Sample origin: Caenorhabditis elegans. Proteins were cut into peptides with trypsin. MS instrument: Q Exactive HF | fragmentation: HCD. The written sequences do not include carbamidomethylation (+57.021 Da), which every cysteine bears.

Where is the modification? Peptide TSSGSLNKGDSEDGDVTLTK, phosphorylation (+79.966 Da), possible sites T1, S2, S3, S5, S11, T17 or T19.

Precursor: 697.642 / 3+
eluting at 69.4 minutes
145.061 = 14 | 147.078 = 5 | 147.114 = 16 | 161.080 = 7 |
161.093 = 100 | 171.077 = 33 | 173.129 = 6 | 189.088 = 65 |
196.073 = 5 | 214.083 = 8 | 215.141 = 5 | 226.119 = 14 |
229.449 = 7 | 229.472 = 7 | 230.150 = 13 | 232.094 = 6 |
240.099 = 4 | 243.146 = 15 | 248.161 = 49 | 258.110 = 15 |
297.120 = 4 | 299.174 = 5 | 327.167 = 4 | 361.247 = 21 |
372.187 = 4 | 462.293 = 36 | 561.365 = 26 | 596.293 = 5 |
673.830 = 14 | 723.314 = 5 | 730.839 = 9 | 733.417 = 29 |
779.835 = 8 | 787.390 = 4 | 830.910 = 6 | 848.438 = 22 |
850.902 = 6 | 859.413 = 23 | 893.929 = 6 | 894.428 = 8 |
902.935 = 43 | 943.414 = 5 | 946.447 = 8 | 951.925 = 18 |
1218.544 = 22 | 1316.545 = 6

S11 accounts for y14^2+ at 779.835 and y12 at 1316.545, which S5 cannot do. Checked against y4 at 462.293, y5 at 561.365 and y7 at 733.417: S11 fits, no fit for T17. With the modification on S11 there is a fit to y14^2+ at 779.835 and y12 at 1316.545; with it on S3 there is not. The site turns out to be S11: TSSGSLNKGDS[+79.9663]EDGDVTLTK.

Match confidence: 99%
Peak identities: {"internal-SG": 145.061, "y1": 147.114, "a2": 161.093, "b2-H2O": 171.077, "b2": 189.088, "internal-SSG-H2O": 214.083, "internal-TL": 215.141, "y2-H2O": 230.150, "internal-SSG": 232.094, "internal-NK": 243.146, "y2": 248.161, "b3-H2O": 258.110, "y3": 361.247, "internal-GSLN": 372.187, "y4": 462.293, "y5": 561.365, "y13-H3PO4^2+": 673.830, "y14-H3PO4^2+": 730.839, "y7": 733.417, "y14^2+": 779.835, "y15-H3PO4^2+": 787.390, "y16-H3PO4^2+": 830.910, "y8": 848.438, "y17-H3PO4^2+": 859.413, "y18-H3PO4^2+": 902.935, "y18-NH3^2+": 943.414, "y19-H3PO4^2+": 946.447, "y18^2+": 951.925, "y12-H3PO4": 1218.544, "y12": 1316.545}